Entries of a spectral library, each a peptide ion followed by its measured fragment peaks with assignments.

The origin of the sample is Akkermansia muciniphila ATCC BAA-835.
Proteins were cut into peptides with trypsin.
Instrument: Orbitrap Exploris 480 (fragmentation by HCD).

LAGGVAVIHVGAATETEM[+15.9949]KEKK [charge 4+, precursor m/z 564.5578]
110.071 9 immonium H
129.102 23 y1-H2O+
147.113 6 y1+
157.133 40 a2+
175.120 10
185.129 22 b2+
186.124 6
214.118 11 int. GGV
215.139 28
243.133 19
257.159 12
275.208 5 y2+
285.155 18 int. AGGV
358.227 7
359.240 16
384.225 8
415.182 8
444.251 78
455.247 4
458.753 4
472.758 9
474.267 15
499.767 37
508.276 28
508.772 100
525.600 7 y14+++
525.801 6
547.310 10
550.815 7
556.308 16
558.952 6
587.351 28
619.996 13 y17+++
656.362 5
669.698 5
669.836 7 y12++
670.348 7
672.024 6 y19+++
691.031 24 y20+++
691.366 37 y20+++ isotope
714.708 12 y21+++
715.053 14
715.454 22
719.364 8 y13++
719.867 9 y13++ isotope
747.383 8
755.895 4 y14-CH4SO++
771.385 15
778.898 4 y14-H2O++
787.893 22 y14++
807.445 7
812.441 4 y15-CH4SO++
812.939 7 y15-CH4SO++ isotope
844.437 16 y15++
844.939 22 y15++ isotope
887.495 77
893.969 11 y16++
897.489 5 y17-CH4SO++
909.462 5 y7+
914.435 5
929.486 23 y17++
955.508 4
1016.534 22
1338.650 5 y12+
Est. probability: 99%

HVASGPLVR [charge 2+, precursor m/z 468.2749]
110.062 2
110.071 38 immonium H
138.066 4
164.118 4
175.119 6 y1+
192.115 2
209.115 1
209.139 48 a2+
237.134 31 b2+
290.161 6 b3-H2O+
308.170 3 b3+
401.697 1
402.202 2
452.225 1 b5+
459.272 2 prec-H2O++
484.326 1 y4+
524.320 1 y5-NH3+
525.305 1
541.344 5 y5+
628.377 14 y6+
662.370 3
681.401 2 y7-H2O+
682.397 3
699.414 100 y7+
706.335 1
798.482 37 y8+
803.391 1
808.468 1
Est. probability: 99%